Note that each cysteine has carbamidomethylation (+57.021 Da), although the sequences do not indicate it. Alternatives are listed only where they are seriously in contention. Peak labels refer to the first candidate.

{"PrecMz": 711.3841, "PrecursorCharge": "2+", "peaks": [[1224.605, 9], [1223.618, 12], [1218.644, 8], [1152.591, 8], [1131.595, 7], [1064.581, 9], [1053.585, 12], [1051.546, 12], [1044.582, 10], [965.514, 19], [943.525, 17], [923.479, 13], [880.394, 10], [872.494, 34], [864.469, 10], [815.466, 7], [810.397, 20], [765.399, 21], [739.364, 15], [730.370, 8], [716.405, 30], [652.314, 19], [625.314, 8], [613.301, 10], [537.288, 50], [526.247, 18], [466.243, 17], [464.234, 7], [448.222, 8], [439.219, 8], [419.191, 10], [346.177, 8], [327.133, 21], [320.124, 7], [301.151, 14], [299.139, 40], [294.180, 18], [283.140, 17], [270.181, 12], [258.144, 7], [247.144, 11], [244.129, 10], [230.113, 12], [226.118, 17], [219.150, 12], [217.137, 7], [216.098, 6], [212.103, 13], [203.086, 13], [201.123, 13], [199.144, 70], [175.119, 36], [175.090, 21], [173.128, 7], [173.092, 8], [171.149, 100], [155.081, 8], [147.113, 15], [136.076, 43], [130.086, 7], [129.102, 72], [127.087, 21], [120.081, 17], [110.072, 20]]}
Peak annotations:
y1 +K	147.11
y3 +YE	439.22
y4 +S	526.25
y5 +V	625.31
y6 +N	739.36
y7 +A	810.40
y8 +L	923.48
y10 +GA	1051.55
y11 +T	1152.59
y12 +A	1223.62
b2 +VV	199.14
b3 +A	270.18
y1-H2O	129.10
y1-NH3	130.09
y2-H2O	258.14
a2	171.15
internal ATG-H2O	212.10
internal ATG	230.11
internal NVS-H2O	283.14
internal NVS	301.15
Imm-Y	136.08
Proposed sequence: VVATGALANVSYEK (99%)
PTMs: none
Monoisotopic mass: 1420.7562 Da
Precursor mass error: -1.8 ppm
Intensity explained: 43%
Cleavages seen: 10 of 13
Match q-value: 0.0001
Source protein: Leucine--tRNA ligase, mitochondrial (leu-5, P15181)
Residues: 684-697
Taxon: Neurospora crassa
Measured neutral mass: 1420.754 Da

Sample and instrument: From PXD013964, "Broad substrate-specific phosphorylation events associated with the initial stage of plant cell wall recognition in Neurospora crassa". Sample: Neurospora crassa. Enzyme: trypsin. Mass spectrometer used: Q Exactive.